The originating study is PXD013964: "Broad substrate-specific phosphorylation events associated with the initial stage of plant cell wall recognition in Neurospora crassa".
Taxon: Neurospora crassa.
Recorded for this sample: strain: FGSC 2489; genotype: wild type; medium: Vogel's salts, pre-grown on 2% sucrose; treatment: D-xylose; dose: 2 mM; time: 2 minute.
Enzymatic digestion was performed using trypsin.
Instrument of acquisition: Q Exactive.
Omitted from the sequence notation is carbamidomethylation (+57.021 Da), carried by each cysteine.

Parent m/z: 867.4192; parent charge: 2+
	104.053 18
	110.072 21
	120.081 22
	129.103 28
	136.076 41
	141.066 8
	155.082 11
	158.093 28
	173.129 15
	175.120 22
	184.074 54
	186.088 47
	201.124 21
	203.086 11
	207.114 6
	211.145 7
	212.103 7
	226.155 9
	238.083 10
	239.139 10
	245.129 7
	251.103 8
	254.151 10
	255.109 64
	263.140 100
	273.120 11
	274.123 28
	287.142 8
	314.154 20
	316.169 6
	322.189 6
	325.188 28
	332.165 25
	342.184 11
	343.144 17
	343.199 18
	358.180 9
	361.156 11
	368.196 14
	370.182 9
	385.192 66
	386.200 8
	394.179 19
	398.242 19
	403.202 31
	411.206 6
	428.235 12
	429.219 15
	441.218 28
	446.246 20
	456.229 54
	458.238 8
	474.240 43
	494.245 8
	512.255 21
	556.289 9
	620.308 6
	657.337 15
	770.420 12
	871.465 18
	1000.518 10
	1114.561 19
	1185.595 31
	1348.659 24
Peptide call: NASLYANETLTSFFR
Reliability: 90%
PTMs: none; Elemental formula: C78H116N20O25; Calculated mass: 1732.8420 Da; Error: -10.5 ppm; Matched intensity: 32%; Bonds covered: 12 of 14; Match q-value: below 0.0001; Order taken from the database: N1-A2, S12-F13
Assigned peaks:
175.120  y1
322.189  y2
556.289  y4
657.337  y5
770.420  y6
871.465  y7
1000.518  y8
1114.561  y9
1185.595  y10
1348.659  y11
186.088  b2
273.120  b3
386.200  b4
620.308  b6
255.109  b3-H2O
368.196  b4-H2O
158.093  a2
245.129  a3
120.081  immonium F
136.076  immonium Y